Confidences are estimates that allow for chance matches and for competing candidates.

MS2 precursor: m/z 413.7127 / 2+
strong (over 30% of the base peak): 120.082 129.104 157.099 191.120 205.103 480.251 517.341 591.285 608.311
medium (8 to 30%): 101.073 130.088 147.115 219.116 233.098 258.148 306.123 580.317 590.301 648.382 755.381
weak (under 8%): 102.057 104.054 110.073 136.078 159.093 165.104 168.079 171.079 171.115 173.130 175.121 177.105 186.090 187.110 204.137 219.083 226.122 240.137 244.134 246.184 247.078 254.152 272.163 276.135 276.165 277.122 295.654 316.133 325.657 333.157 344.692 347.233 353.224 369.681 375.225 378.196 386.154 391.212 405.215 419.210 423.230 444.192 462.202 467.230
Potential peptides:
1. AFQGFEK	98%
Modified residues: none
Formula: C39H55N9O11
Error: +10.6 ppm
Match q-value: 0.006
Residues whose order the peaks leave open: F5-E6
Annotated peaks: 101.073 immonium Q; 102.057 immonium E; 120.082 immonium F; 129.104 y1-H2O; 130.088 y1-NH3; 147.115 y1; 186.090 int. QG; 191.120 a2; 219.116 b2; 258.148 y2-H2O; 277.122 int. FE; 295.654 y5-H2O²⁺; 333.157 int. FQG; 369.681 y6-NH3²⁺; 378.196 y6²⁺; 405.215 y3-H2O; 423.230 y3; 462.202 int. QGFE; 480.251 y4; 590.301 y5-H2O; 591.285 y5-NH3; 608.311 y5; 755.381 y6

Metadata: Conditions of this sample: material: bacterial cells; medium: meat simulation medium; time: exponential growth phase. Proteins were proteolysed with trypsin. These are HCD spectra acquired on Q Exactive HF-X.